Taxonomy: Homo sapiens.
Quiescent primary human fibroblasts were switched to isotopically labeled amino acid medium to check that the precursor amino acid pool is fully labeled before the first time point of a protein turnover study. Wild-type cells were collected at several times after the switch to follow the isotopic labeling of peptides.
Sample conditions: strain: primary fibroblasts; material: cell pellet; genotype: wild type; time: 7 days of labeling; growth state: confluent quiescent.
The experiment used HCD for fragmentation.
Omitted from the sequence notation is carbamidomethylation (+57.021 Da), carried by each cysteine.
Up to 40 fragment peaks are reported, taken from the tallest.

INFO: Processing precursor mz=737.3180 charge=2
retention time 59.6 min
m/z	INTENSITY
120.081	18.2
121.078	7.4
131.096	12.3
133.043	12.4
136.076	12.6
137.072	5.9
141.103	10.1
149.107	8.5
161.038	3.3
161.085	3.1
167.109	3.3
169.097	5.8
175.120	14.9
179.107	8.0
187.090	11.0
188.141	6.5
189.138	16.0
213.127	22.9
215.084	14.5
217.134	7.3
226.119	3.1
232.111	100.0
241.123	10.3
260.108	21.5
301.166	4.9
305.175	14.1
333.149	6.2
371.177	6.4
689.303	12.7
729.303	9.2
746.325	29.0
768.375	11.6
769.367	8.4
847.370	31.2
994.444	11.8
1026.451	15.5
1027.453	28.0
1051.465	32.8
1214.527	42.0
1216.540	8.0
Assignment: CVYGFTGPQCER [99%]
Modifications: only the fixed ones
Chemical formula: C62H92N18O20S2
Mass error: +2.6 ppm
Intensity explained: 58%
Source protein: Fibrillin-2 (FBN2, P35556)
Protein positions: 198-209
Protein's organism: Homo sapiens
Observed mass: 1472.621 Da
Peak assignments: 175.120 (y1), 689.303 (y5), 746.325 (y6), 847.370 (y7), 994.444 (y8), 1051.465 (y9), 1214.527 (y10), 260.108 (b2), 729.303 (y6-17), 133.043 (a1), 232.111 (a2), 226.119 (PQ internal), 120.081 (immonium F), 136.076 (immonium Y)